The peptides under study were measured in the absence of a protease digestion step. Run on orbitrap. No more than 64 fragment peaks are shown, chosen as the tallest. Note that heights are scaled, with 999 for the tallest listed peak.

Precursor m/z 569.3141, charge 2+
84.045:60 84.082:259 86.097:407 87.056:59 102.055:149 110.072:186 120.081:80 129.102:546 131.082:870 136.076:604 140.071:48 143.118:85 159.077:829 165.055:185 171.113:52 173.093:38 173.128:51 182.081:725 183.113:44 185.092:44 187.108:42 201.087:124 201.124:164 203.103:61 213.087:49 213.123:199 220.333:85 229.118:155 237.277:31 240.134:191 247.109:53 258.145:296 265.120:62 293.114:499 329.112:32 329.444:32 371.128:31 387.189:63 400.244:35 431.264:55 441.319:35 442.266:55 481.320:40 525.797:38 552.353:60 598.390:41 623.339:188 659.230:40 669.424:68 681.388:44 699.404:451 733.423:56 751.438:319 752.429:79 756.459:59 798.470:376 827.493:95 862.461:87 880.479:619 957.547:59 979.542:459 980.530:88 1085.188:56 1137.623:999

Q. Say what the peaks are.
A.
84.045 → imm E-H2O
84.082 → imm K-NH3
86.097 → imm L/I
102.055 → imm E
131.082 → a(2)
136.076 → imm Y
143.118 → int. AV-CO
159.077 → b(2)
171.113 → int. AV
173.093 → int. AE-CO
182.081 → y(1)
201.087 → int. AE
201.124 → int. VE-CO
229.118 → int. VE
240.134 → b(3)-H2O
258.145 → b(3)
293.114 → y(2)-H2O
387.189 → b(4)
441.319 → int. KKLA
442.266 → int. KLAE
525.797 → y(9) 2+
623.339 → y(5)
733.423 → y(6)-H2O
751.438 → y(6)
756.459 → b(7)
827.493 → b(8)
862.461 → y(7)-H2O
880.479 → y(7)
979.542 → y(8)
1137.623 → prec

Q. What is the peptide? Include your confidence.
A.
- SAVEKKLAEY - 0.99

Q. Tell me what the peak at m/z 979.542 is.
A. The m/z 979.542 peak is y(8), meaning the last 8 residues (VEKKLAEY), charge 1+.

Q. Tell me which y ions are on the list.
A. y1, y5, y6, y7, y8 and y9.